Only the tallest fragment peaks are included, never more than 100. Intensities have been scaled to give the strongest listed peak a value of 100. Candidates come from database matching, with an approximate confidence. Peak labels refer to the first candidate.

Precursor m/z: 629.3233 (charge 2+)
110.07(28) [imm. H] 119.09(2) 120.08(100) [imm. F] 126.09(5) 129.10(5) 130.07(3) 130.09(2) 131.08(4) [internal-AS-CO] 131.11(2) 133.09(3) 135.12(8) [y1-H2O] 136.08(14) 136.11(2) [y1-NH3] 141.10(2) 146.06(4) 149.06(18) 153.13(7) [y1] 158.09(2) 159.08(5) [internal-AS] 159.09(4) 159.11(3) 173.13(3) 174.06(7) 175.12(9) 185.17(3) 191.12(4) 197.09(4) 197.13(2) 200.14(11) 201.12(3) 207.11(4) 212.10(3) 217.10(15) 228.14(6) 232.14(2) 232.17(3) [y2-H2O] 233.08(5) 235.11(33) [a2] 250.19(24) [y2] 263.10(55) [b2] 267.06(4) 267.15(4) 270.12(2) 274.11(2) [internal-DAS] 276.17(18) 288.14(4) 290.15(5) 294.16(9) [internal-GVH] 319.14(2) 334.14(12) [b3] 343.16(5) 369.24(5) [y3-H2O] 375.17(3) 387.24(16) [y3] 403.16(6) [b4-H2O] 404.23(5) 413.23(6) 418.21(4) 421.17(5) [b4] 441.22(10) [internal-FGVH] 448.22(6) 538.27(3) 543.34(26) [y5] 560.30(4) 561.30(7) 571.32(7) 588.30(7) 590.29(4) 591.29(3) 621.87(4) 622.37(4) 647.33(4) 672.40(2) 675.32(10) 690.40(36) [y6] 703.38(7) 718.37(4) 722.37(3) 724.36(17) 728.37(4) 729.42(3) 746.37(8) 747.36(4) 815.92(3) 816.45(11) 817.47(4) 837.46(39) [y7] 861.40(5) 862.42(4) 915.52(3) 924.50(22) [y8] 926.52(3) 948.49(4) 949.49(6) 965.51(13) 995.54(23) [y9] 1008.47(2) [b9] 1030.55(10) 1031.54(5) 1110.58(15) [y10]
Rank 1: FDASFFGVHPK(+6)
Conf.: 99%
Mods: a heavy SILAC label on K11
Chemical formula: C55[13C]6H82N14O15
Monoisotopic mass: 1256.6285 Da
Backbone bonds with an ion: 9 of 10
Protein's organism: Mus musculus
Precursor neutral mass: 1256.632 Da
Residues the ladder does not order: G7-V8

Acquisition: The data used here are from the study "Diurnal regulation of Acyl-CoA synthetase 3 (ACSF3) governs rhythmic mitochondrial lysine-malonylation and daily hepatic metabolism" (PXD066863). The biological source of the sample is Mus musculus. Sample details: material: liver; genotype: Acsf3 knockdown (sh-Acsf3); time: 21 hour; extract: anti-malonyl-lysine antibody enrichment; spike-in: heavy SILAC liver reference mix. Enzyme: trypsin. Precursors were fragmented using HCD; instrument: Orbitrap Exploris 480.